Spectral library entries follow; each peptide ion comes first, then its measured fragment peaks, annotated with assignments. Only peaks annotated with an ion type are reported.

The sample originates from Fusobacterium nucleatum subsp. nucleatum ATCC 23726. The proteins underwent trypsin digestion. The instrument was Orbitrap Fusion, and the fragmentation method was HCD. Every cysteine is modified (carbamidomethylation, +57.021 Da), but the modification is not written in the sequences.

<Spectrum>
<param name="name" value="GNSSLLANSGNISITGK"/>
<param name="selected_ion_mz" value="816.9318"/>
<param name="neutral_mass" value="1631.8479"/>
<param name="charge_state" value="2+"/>
<mass_to_charge>147.113 305.182 505.299 1061.558 990.522 401.240 1174.644 204.134 876.478 187.108 172.072 441.207 259.104 418.267 328.126 789.447</mass_to_charge>
<h>100 96 88 86 66 65 56 42 41 39 36 36 34 34 30 25</h>
<ann>"y1" "y3" "y5" "y11" "y10" "y4-NH3" "y12" "y2" "y9" "y2-NH3" "b2" "b5-H2O" "b3" "y4" "b4-H2O" "y8"</ann>
</Spectrum>
Match probability: 0.99

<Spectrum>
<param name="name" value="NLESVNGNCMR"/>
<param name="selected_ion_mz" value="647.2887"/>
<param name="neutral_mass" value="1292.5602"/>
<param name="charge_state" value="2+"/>
<mass_to_charge>200.140 937.397 751.297 1066.438 228.134 637.254 175.119 850.365 133.043 357.177 298.140 211.108 734.272 316.150</mass_to_charge>
<h>100 75 64 63 44 31 27 20 18 17 16 15 13 10</h>
<ann>"a2" "y8" "y6" "y9" "b2" "y5" "y1" "y7" "Imm-C(cam)" "b3" "ESV-H2O internal" "b2-NH3" "y6-NH3" "ESV internal"</ann>
</Spectrum>
Match probability: 0.99

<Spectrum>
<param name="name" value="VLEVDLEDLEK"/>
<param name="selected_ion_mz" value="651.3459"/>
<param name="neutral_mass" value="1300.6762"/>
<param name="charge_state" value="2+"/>
<mass_to_charge>185.165 213.160 861.423 1089.533 960.490 633.311 504.268 746.395 243.134 201.124 358.162 473.189 129.102 389.241 342.203 229.119 215.139 276.156 147.113 1071.522 457.230 258.145 344.146 326.135 1202.617 211.108 130.086</mass_to_charge>
<h>100 51 36 34 28 21 21 19 19 19 19 18 17 17 16 12 12 11 10 10 9 8 8 7 6 5 5</h>
<ann>"a2" "b2" "y7" "y9" "y8" "y5" "y4" "y6" "LE internal" "EV-CO internal" "DLE internal" "DLED internal" "y1-H2O" "y3" "b3" "EV internal" "LE-CO internal" "y2" "y1" "y9-H2O" "LEVD internal" "y2-H2O" "EVD internal" "EVD-H2O internal" "y10" "EV-H2O internal" "y1-NH3"</ann>
</Spectrum>
Match probability: 0.99

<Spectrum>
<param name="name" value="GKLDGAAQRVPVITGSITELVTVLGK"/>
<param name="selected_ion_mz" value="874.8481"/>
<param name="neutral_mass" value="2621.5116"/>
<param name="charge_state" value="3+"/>
<mass_to_charge>186.124 1201.690 317.219 357.178 204.134 596.845 517.335 281.198 959.580 272.161 299.208 1192.679 947.527 996.561 414.235 547.311 498.783 1317.758 282.182 653.387 1216.717 938.523 416.288</mass_to_charge>
<h>100 88 80 70 70 60 54 52 46 43 37 36 35 33 33 29 29 27 27 26 25 25 25</h>
<ann>"b2" "b24-NH3^2+" "y3" "LDGA internal" "y2" "b12^2+" "y5" "b3-H2O" "y9" "ITG internal" "b3" "b12" "b19^2+" "b10" "b4" "b11^2+" "b10^2+" "y13" "b3-NH3" "b13^2+" "y12" "b19-H2O^2+" "y4"</ann>
</Spectrum>
Match probability: 0.99